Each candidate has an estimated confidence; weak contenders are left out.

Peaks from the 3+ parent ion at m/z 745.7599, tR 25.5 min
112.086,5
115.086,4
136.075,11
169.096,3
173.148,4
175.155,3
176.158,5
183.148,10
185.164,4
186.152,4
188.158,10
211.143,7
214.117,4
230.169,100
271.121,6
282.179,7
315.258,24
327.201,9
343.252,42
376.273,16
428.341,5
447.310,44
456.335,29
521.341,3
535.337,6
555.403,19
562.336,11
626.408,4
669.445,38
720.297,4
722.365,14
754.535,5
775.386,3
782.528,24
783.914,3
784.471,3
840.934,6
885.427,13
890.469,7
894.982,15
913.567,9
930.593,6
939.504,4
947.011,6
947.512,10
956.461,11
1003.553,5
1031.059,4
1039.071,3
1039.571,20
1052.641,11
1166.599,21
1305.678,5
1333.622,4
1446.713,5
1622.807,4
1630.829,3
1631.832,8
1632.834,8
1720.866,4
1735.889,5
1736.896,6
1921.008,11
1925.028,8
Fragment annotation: 376.27 y1, 447.31 y2, 562.34 y3, 722.37 y4, 885.43 y5, 956.46 y6, 1166.60 y8, 783.91 y11++, 840.93 y12++, 890.47 y13++, 947.01 y14++, 343.25 b1, 456.34 b2, 555.40 b3, 669.45 b4, 782.53 b5, 913.57 b6, 535.34 b7++, 894.98 b13++, 1305.68 y9-NH3, 1052.64 b7-NH3, 315.26 a1, 428.34 a2, 754.54 a5, 183.15 int PL-CO, 211.14 int PL, 214.12 int VN, 282.18 int PLA, 327.20 int IVN, 720.30 int PLAYC[+57.0215]D, 112.09 R-NH3 immonium, 136.08 Y immonium, 230.17 cleaved tag, 947.51 y14++ isotope
Proposed sequence: [+229.1629]-LIVNLMRPLAYC[+57.0215]DAK[+229.1629]
Est. probability: 99%
Other contenders: none in contention
Modifications: a TMT 6/10/11-plex tag on the N-terminus, carbamidomethylation on C12 and a TMT 6/10/11-plex tag on K15
Elemental formula: C95[13C]8H173N23[15N]2O25S2
Monoisotopic mass: 2234.2685 Da
Precursor error: -4.7 ppm
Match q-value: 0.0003
Observed mass: 2234.258 Da

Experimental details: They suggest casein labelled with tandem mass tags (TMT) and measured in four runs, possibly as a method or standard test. Protease: trypsin. Ions fragmented via HCD.